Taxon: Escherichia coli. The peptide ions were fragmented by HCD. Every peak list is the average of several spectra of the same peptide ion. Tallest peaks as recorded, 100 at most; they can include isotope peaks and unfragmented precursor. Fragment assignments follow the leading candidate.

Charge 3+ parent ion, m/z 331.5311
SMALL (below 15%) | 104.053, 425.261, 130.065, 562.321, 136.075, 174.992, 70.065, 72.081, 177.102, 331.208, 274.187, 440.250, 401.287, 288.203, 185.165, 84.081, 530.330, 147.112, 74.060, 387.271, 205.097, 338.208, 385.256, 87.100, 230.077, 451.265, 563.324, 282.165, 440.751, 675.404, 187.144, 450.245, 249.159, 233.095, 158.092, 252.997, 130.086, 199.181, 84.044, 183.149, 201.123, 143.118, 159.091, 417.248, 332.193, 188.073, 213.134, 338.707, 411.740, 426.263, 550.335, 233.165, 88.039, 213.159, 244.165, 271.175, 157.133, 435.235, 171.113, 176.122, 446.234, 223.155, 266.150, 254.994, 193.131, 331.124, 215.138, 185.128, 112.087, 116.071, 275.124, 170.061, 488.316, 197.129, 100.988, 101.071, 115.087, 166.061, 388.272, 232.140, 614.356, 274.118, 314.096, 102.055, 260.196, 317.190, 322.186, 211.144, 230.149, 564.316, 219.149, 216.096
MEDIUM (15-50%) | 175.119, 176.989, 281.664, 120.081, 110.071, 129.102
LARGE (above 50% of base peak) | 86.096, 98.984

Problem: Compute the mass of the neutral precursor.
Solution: Applying (m/z − 1.00728) × 3 yields 991.571 Da.

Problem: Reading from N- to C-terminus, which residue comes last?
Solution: Arginine (R)

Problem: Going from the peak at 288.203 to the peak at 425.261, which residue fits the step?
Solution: The gap equals 137.058 and corresponds to histidine (H), which has a residue mass of 137.059.

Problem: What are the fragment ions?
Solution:
175.119	y1+ +R
288.203	y2+ +I
425.261	y3+ +H
213.134	y3++
562.321	y4+ +H
281.664	y4++
675.404	y5+ +L
338.208	y5++
411.740	y6++ +F
440.250	y7++ +G
171.113	b2+ +LG
158.092	y1-NH3+
271.175	y2-NH3+
143.118	a2+
177.102	internal GF-CO
205.097	internal GF
275.124	internal HH
86.096	imm(L/I)
110.071	imm(H)
112.087	imm(R-NH3)
120.081	imm(F)
87.100	imm(L/I) isotope
176.122	y1+ isotope
282.165	y4++ isotope
338.707	y5++ isotope
426.263	y3+ isotope
440.751	y7++ isotope
563.324	y4+ isotope

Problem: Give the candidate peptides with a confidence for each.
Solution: LGFLHHIR
How sure: near certain, 99%
Other candidates: none close

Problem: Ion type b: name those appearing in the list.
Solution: b2.

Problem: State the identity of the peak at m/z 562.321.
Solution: You are looking at y4+ at m/z 562.321, which corresponds to the last 4 residues (HHIR), charge 1+.

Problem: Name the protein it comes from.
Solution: Methyl-accepting chemotaxis protein III (trg, P05704), residues 9 to 16.